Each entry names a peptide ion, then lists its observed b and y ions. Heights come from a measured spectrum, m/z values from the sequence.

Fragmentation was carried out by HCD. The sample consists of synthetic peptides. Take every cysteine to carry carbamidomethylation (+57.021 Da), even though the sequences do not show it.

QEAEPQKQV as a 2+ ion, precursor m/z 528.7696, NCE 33
118.0863 7 y1
246.1448 18 y2
258.1085 23 b2
300.1792 18 y5^2
329.1456 13 b3
374.2398 44 y3
406.2009 4 b7^2
458.1881 10 b4
470.2302 9 b8^2
502.2984 3 y4
555.2409 3 b5
599.3511 100 y5
728.3937 5 y6
799.4308 13 y7
811.3945 7 b7
928.4734 4 y8
939.4531 1 b8

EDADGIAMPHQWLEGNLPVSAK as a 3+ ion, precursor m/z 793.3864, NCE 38
147.1128 28 y1
218.1499 14 y2
245.0768 45 b2
305.1819 56 y3
316.1139 6 b3
404.2504 10 y4
488.1623 6 b5
501.3031 100 y5
519.2215 3 b10^2
583.2507 6 b11^2
614.3872 10 y6
739.8912 10 y13^2
785.4516 18 y8
788.4175 10 y14^2
889.4564 3 y16^2
914.4942 16 y9
1027.5782 13 y10
1213.6576 13 y11
1341.7162 9 y12
1575.8278 3 y14

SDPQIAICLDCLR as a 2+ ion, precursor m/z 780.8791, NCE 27
175.1190 4 y1
203.0663 2 b2
288.2030 2 y2
300.1190 2 b3
428.1776 22 b4
448.2337 7 y3
541.2617 24 b5
563.2606 8 y4
567.2939 2 y9^2
612.2988 21 b6
631.3232 2 y10^2
676.3447 8 y5
679.8496 100 y11^2
725.3828 9 b7
836.3753 46 y6
885.4135 2 b8
949.4594 38 y7
998.4976 1 b9
1020.4965 84 y8
1133.5806 30 y9
1261.6392 4 y10
1358.6919 2 y11

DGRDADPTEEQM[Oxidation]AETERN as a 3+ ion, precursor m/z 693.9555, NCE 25
133.0608 14 y1
258.1141 8 b5^2
289.1619 20 y2
364.1539 12 b7^2
414.6778 13 b8^2
418.2045 19 y3
433.6873 20 y7^2
479.1991 24 b9^2
497.7166 18 y8^2
515.2208 13 b5
519.2521 50 y4
543.7203 37 b10^2
562.2379 13 y9^2
607.7496 37 b11^2
626.7592 9 y10^2
630.2478 86 b6
648.2947 51 y5
681.2673 71 b12^2
716.7859 36 b13^2
719.3318 100 y6
725.8094 21 y12^2
781.3072 8 b14^2
828.3483 36 b8
866.3672 57 y7
957.3908 45 b9
974.4029 10 b17^2
994.4258 23 y8
1086.4335 20 b10
1123.4684 12 y9
1214.4919 12 b11